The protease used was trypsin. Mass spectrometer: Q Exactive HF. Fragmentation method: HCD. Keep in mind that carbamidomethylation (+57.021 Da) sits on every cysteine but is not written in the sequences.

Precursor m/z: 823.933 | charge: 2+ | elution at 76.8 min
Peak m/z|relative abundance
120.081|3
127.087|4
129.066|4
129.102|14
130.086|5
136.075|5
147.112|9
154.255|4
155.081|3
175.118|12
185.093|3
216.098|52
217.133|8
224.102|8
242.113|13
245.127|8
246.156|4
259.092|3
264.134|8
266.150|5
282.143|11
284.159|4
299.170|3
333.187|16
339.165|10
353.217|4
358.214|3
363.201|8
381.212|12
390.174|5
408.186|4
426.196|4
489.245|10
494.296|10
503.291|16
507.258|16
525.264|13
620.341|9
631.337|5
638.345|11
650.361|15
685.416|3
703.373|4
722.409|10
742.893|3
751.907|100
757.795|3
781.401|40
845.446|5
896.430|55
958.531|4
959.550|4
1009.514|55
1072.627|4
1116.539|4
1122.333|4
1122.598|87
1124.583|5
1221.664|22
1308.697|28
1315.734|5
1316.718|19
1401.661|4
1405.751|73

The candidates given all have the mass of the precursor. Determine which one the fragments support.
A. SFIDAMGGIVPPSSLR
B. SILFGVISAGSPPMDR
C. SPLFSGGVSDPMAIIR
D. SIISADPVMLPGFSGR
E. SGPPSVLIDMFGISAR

E

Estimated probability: 99%
Peak assignments:
m/z 751.907: y(14)²⁺
m/z 1122.598: y(10)
m/z 1405.751: y(13)
m/z 1009.514: y(9)
m/z 896.430: y(8)
m/z 781.401: y(7)
m/z 1308.697: y(12)
m/z 1221.664: y(11)
m/z 333.187: y(3)
m/z 507.258: b(6)-H2O
m/z 503.291: y(5)
m/z 650.361: y(6)
m/z 242.113: b(3)
m/z 525.264: b(6)
m/z 175.118: y(1)
m/z 381.212: int. PPSV
m/z 638.345: b(7)
m/z 282.143: int. PPS
m/z 339.165: b(4)
m/z 494.296: int. PPSVL
m/z 620.341: b(7)-H2O
m/z 264.134: int. PPS-H2O
m/z 224.102: b(3)-H2O
m/z 266.150: int. PSV-H2O
m/z 703.373: y(13)²⁺
m/z 127.087: int. GP-CO
m/z 246.156: y(2)
m/z 408.186: b(5)-H2O
m/z 284.159: int. PSV
m/z 426.196: b(5)
m/z 120.081: imm. F
m/z 185.093: int. PS
m/z 742.893: y(14)-H2O²⁺
m/z 155.081: int. GP